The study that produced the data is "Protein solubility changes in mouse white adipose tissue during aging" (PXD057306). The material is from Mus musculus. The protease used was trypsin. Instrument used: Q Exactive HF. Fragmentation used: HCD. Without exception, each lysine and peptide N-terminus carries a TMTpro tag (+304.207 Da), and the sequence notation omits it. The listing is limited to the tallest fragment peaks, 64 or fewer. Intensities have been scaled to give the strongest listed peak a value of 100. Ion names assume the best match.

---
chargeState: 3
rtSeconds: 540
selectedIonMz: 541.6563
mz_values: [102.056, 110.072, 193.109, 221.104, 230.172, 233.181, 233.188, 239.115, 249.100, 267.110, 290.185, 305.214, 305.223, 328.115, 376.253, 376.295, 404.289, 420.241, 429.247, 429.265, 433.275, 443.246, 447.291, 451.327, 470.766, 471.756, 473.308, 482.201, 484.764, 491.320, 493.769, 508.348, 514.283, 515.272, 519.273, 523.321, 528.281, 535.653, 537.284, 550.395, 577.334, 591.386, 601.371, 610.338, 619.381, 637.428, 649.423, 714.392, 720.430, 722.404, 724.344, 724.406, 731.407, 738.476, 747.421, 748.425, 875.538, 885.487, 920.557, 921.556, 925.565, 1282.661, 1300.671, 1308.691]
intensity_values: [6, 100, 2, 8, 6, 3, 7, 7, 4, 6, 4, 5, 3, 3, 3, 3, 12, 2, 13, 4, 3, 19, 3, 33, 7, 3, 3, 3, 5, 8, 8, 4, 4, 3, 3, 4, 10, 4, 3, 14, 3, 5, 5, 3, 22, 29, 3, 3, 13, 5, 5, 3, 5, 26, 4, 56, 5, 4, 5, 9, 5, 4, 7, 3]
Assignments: 451.33 [y1+ +K] | 550.40 [y2+ +V] | 637.43 [y3+ +S] | 738.48 [y4+ +T] | 875.54 [y5+ +H] | 610.34 [y8++ +SQE] | 404.29 [b1+ +V] | 491.32 [b2+ +S] | 619.38 [b3+ +Q] | 748.43 [b4+ +E] | 885.49 [b5+ +H] | 443.25 [b5++] | 493.77 [b6++ +T] | 537.28 [b7++ +S] | 429.27 [y5-H2O++] | 473.31 [b2-H2O+] | 601.37 [b3-H2O+] | 484.76 [b6-H2O++] | 528.28 [b7-H2O++] | 376.30 [a1+] | 591.39 [a3+] | 720.43 [a4+] | 535.65 [parent-H2O+++] | 221.10 [int. HT-H2O] | 239.12 [int. HT] | 249.10 [int. EH-H2O] | 267.11 [int. EH] | 102.06 [E immonium] | 110.07 [H immonium]
Peptide: VSQEHTSVK
Estimated confidence: 99%
Other contenders: none found
Formula: C58[13C]14H121N15[15N]4O22 | Theoretical neutral mass: 1621.9285 Da | Matched intensity: 74% | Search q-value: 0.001 | Neutral mass: 1621.947 Da | Stretches of unproven order: none